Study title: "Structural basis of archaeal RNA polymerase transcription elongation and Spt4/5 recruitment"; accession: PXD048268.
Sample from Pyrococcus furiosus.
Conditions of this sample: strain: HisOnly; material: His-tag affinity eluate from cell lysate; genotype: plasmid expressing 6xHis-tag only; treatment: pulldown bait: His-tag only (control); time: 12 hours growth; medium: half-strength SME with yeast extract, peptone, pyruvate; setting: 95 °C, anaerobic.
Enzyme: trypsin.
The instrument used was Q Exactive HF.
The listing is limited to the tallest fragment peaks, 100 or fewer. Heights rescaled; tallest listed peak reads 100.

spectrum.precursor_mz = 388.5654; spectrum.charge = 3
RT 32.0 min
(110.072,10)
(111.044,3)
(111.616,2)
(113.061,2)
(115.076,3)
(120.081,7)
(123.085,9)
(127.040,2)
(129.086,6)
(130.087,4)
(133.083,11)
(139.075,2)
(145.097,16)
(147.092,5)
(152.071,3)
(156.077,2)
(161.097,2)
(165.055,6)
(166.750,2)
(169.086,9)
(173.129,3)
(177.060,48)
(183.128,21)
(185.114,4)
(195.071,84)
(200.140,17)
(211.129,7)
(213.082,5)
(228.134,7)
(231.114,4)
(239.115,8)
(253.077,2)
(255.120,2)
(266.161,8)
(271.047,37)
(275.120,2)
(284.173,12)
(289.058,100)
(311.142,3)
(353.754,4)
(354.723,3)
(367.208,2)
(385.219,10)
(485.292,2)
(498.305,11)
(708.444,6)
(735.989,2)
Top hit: LNIDPIITHK (confidence 99%)
Mods: none
Molecular formula: C53H90N14O15
Theoretical neutral mass: 1162.6710 Da
Precursor error: +2.9 ppm
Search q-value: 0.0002
Protein match: L-threonine 3-dehydrogenase (tdh, Q8U259)
Taxon: Pyrococcus furiosus
Order taken from the database: L1-N2, I3-D4, P5-I6, H9-K10
Identified fragments: 284.173 y2, 385.219 y3, 498.305 y4, 708.444 y6, 354.723 y6^2, 228.134 b2, 130.087 y1-NH3, 266.161 y2-H2O, 367.208 y3-H2O, 200.140 a2, 110.072 imm H